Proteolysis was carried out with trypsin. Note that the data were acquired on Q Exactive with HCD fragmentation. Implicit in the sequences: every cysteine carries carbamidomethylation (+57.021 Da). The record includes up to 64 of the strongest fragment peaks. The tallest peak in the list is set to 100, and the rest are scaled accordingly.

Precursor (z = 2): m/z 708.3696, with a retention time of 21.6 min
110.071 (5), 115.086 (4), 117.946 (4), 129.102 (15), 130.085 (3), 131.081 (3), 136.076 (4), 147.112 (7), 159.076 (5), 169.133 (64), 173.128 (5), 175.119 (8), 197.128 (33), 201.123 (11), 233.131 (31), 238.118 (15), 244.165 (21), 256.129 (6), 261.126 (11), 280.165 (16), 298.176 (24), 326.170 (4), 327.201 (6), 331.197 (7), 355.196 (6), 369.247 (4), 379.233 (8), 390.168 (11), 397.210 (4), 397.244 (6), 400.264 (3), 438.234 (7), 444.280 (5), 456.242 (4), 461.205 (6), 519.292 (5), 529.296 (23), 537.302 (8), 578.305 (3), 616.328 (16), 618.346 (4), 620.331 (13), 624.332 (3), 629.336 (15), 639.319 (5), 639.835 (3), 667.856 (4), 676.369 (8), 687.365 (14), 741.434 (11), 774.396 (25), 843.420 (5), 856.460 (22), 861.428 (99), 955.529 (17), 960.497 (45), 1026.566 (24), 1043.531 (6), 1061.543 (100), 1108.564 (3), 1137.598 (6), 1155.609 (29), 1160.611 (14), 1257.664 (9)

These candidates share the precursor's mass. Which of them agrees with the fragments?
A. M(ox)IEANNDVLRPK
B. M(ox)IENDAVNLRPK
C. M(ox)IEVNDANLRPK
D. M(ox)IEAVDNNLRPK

D - M(ox)IEAVDNNLRPK.

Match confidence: very strong
Peak identities:
147.112	y1
244.165	y2
400.264	y3
741.434	y6
856.460	y7
955.529	y8
1026.566	y9
1155.609	y10
578.305	y10++
261.126	b2
390.168	b3
461.205	b4
129.102	y1-H2O
130.085	y1-NH3
1137.598	y10-H2O
197.128	b2-CH4SO
326.170	b3-CH4SO
1108.564	b10-CH4SO
233.131	a2
676.369	precursor-CH4SO++